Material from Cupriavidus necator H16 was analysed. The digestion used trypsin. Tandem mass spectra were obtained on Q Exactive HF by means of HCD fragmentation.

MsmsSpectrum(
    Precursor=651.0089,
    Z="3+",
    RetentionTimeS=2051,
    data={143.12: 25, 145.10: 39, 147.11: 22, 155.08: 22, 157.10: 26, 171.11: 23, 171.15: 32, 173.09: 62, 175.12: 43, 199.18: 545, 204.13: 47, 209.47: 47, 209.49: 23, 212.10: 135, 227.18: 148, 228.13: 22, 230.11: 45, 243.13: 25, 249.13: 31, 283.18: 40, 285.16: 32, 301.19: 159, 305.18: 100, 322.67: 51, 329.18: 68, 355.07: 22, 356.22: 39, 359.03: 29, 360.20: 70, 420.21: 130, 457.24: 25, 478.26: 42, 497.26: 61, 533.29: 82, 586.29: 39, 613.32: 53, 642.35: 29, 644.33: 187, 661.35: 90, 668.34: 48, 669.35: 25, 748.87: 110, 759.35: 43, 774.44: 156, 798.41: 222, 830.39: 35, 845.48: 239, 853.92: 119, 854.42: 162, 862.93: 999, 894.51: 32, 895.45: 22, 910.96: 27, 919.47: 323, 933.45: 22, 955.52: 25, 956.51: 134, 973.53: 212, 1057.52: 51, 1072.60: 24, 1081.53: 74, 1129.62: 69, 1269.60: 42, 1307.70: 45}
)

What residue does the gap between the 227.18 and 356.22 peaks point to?
The observed gap, 129.04, agrees with the residue mass of glutamate (E), 129.04.

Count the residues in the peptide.
It contains 17 residues.

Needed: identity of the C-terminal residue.
The residue is arginine (R).

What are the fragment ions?
y1+ +R = 175.12, y3+ +GQ = 360.20, y4+ +H = 497.26, y4++ = 249.13, y5+ +F = 644.33, y5++ = 322.67, y6+ +D = 759.35, y7+ +A = 830.39, y9+ +LN = 1057.52, y11+ +PD = 1269.60, y13++ +AR = 748.87, y14++ +V = 798.41, y15++ +E = 862.93, y16++ +I = 919.47, y16+++ = 613.32, b2+ +II = 227.18, b3+ +E = 356.22, b8+ = 894.51, b12+ = 1307.70, y15-H2O++ = 853.92, y15-NH3++ = 854.42, y16-NH3++ = 910.96, a2+ = 199.18, internal VA-CO = 143.12, internal VA = 171.11, internal LN = 228.13, internal IE = 243.13

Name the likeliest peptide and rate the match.
IIEVARPDLNADFHGQR (confidence 99%)